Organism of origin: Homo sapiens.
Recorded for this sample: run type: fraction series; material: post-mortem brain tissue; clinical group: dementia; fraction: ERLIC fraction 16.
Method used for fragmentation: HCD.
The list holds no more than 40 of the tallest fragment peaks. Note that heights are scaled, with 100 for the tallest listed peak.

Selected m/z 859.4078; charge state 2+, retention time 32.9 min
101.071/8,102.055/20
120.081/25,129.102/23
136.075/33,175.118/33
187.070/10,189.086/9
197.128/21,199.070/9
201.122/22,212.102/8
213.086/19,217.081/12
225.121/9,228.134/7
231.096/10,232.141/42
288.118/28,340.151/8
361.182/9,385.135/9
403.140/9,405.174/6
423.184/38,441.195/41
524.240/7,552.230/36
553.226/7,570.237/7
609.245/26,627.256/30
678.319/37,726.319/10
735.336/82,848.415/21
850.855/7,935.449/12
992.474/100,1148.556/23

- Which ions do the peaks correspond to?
  y1 at 175.118; y2 at 232.141; y3 at 361.182; y4 at 524.240; y6 at 678.319; y7 at 735.336; y8 at 848.415; y9 at 935.449; y10 at 992.474; y12 at 1148.556; b2 at 225.121; b3 at 340.151; b4 at 441.195; b5 at 570.237; b6 at 627.256; b7 at 726.319; b4-H2O at 423.184; b5-H2O at 552.230; b6-H2O at 609.245; a2 at 197.128; EG internal at 187.070; DT-CO internal at 189.086; DT-H2O internal at 199.070; SL internal at 201.122; GPG internal at 212.102; TE-H2O internal at 213.086; DT internal at 217.081; TE internal at 231.096; TEG internal at 288.118; DTEG internal at 403.140; immonium Q at 101.071; immonium E at 102.055; immonium Y at 136.075

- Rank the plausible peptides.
  [-17.0265]-QLDTEGVGSLGPGYEGR - 0.99

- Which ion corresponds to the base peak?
  m/z 992.474 is assigned as y10, that is, the last 10 residues (GSLGPGYEGR), charge 1+.

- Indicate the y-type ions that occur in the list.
  y1, y2, y3, y4, y6, y7, y8, y9, y10 and y12.

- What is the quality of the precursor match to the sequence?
  The m/z calculates to 859.4050, so the error is +3.2 ppm.

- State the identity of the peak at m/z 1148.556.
  m/z 1148.556 is labelled y12, which refers to the last 12 residues (GVGSLGPGYEGR), charge 1+.